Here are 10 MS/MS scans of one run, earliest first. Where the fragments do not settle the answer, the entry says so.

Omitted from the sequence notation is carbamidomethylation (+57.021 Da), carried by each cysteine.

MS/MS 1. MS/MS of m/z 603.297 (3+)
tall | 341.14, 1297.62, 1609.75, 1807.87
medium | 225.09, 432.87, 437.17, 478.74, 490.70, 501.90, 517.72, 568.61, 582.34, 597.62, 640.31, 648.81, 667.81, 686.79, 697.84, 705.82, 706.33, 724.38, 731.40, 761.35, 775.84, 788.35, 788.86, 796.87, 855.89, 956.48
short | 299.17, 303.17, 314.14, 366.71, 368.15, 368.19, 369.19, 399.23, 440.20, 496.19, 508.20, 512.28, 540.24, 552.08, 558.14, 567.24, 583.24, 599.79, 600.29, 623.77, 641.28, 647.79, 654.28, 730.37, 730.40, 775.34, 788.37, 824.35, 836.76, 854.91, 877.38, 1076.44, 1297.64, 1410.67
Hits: no reliable match

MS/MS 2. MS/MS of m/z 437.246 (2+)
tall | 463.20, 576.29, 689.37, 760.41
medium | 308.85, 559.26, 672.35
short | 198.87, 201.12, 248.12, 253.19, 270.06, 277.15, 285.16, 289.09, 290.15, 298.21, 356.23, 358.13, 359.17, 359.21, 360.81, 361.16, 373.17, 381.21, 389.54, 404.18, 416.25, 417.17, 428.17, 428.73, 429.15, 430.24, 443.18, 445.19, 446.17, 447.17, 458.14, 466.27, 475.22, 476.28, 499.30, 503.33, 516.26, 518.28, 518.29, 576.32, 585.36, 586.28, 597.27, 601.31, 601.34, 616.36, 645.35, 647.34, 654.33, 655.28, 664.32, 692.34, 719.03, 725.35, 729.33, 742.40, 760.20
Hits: {"IALLCQR": "medium, 75%"}
Peak identities:
298.21	b3
428.73	prec-NH3 2+
446.17	y3-NH3
463.20	y3
559.26	y4-NH3
576.29	y4
672.35	y5-NH3
689.37	y5
760.41	y6

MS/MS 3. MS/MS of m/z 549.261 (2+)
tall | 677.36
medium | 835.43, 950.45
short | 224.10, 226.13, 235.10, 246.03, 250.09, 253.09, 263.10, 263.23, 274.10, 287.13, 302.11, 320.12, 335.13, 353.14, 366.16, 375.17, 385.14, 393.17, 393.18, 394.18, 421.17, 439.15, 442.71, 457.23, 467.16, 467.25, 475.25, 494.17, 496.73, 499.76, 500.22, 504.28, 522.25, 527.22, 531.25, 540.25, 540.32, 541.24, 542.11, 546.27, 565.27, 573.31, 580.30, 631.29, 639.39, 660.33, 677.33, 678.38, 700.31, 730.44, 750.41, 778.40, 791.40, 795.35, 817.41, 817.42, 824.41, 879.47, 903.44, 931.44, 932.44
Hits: {"FDGTPLYER": "fairly high, 95%"}
Peak identities:
235.10	a2
263.10	b2
274.10	internal-DGT
287.13	y2-NH3
302.11	b3-H2O
320.12	b3
421.17	b4
475.25	internal-TPLY
500.22	b5-H2O
540.25	prec-H2O 2+
580.30	y4
631.29	b6
660.33	y5-NH3
677.36	y5
778.40	y6
817.42	y7-H2O
835.43	y7
932.44	y8-H2O
950.45	y8

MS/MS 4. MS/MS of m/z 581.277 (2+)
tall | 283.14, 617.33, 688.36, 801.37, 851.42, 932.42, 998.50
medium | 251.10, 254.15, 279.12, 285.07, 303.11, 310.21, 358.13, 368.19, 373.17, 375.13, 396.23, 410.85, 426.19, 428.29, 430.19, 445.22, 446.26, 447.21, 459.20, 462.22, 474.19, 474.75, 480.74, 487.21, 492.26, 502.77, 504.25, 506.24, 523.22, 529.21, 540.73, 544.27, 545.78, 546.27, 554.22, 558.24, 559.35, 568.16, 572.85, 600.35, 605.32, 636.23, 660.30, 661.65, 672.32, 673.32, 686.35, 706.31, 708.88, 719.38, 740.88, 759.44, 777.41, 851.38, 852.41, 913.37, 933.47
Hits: {"YFYAIGGNEK": "fairly high, 85%"}
Peak identities:
283.14	a2
373.17	y3-NH3
430.19	y4-NH3
474.19	b3
487.21	y5-NH3
504.25	y5
617.33	y6
688.36	y7
851.42	y8
998.50	y9

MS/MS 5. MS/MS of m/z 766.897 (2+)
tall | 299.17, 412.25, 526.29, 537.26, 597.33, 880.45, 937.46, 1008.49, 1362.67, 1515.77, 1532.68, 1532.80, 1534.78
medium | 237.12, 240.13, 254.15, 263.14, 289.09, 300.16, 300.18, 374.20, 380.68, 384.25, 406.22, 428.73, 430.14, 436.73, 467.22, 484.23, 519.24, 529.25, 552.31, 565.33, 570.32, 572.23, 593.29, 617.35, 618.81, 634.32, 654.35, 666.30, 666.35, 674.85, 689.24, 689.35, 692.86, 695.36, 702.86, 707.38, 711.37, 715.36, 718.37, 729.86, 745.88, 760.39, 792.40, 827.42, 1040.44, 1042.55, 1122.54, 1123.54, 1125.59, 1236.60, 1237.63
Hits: unassigned
Some peaks fit a peptide that may have been co-isolated: NALLNAGLTEQFDK [z=2] - b6 597.33, b7 654.35, y8 937.46, y9 1008.49, y10 1122.54, b11 1125.59

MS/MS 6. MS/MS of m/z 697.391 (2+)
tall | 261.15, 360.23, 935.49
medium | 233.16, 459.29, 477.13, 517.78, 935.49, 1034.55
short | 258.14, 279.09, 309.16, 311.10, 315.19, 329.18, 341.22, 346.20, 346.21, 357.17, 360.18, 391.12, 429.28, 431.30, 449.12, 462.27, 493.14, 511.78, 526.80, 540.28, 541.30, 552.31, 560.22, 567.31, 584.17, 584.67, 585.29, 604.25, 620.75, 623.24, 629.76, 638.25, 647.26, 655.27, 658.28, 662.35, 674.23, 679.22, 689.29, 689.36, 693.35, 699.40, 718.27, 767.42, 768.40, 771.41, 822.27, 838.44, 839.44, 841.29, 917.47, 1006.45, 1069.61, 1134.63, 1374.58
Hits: {"FLVVPASQTIYR": "fairly high, 90%"}
Peak identities:
261.15	b2
360.23	b3
431.30	a4
459.29	b4
517.78	y9 2+
552.31	y4
567.31	y10 2+
662.35	y5-H2O
838.44	y7
839.44	y7 iso1
917.47	y8-H2O
935.49	y8
1034.55	y9

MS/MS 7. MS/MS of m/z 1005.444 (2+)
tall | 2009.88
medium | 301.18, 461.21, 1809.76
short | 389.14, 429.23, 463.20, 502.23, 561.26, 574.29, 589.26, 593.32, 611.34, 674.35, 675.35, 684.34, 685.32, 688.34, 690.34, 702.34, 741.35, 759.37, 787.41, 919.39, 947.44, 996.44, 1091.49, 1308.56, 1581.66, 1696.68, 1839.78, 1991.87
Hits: unidentified

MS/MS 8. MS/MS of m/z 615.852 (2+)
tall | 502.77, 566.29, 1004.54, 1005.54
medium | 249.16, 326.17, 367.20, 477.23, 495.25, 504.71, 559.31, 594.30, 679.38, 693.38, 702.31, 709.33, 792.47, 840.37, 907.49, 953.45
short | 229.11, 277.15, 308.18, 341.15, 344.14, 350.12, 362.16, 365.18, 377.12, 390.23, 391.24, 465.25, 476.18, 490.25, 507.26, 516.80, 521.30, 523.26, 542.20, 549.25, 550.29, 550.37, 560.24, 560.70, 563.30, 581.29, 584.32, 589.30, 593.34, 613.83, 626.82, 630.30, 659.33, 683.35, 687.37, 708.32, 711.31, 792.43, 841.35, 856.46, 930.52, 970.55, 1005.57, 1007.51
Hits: {"LIPDLIAQGYK": "high, 99%"}
Peak identities:
367.20	y3
495.25	y4
502.77	y9 2+
559.31	y10 2+
566.29	y5
679.38	y6
792.47	y7
907.49	y8
1004.54	y9

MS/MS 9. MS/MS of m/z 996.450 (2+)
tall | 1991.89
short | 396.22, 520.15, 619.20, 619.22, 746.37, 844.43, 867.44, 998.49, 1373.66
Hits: unidentified

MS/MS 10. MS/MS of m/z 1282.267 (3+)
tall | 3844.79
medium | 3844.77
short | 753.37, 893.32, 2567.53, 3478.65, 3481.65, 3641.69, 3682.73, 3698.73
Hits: unknown

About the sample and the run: Proteolysis: trypsin.